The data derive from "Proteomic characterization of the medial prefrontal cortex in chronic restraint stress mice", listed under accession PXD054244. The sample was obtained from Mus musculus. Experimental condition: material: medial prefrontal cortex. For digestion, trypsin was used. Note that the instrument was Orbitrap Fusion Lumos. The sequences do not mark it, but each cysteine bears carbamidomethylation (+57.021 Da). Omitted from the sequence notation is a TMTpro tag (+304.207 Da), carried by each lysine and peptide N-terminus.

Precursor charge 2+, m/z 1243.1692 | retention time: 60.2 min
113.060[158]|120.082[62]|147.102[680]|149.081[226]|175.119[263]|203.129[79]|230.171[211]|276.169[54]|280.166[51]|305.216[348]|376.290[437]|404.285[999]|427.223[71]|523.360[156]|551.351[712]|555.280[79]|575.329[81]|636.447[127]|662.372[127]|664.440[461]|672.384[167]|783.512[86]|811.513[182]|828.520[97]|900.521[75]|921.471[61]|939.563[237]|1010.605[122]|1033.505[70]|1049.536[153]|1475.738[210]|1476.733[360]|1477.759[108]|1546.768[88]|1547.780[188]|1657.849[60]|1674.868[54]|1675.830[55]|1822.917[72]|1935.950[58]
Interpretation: VFLFQAPSLEQMQSWITR
Probability correct: 99%
Other candidates: none
Theoretical neutral mass: 2484.3160 Da
Error: +3.2 ppm
Bond coverage: 12 of 17
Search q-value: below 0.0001
Protein: PH and SEC7 domain-containing protein 1 (Psd, Q5DTT2)
Protein's organism: Mus musculus
Neutral mass: 2484.324 Da
Order taken from the database: P7-E10, M12-Q13, W15-I16
Annotated peaks: y1 at 175.119, y2 at 276.169, y4 at 575.329, y5 at 662.372, y7 at 921.471, y8 at 1049.536, y12 at 1475.738, y13 at 1546.768, y14 at 1674.868, b1 at 404.285, b2 at 551.351, b3 at 664.440, b4 at 811.513, b5 at 939.563, b6 at 1010.605, a1 at 376.290, a2 at 523.360, a3 at 636.447, a4 at 783.512, internal-PSLE at 427.223, internal-PSLEQ at 555.280, imm F at 120.082, intact tag at 305.216, y12 M+1 at 1476.733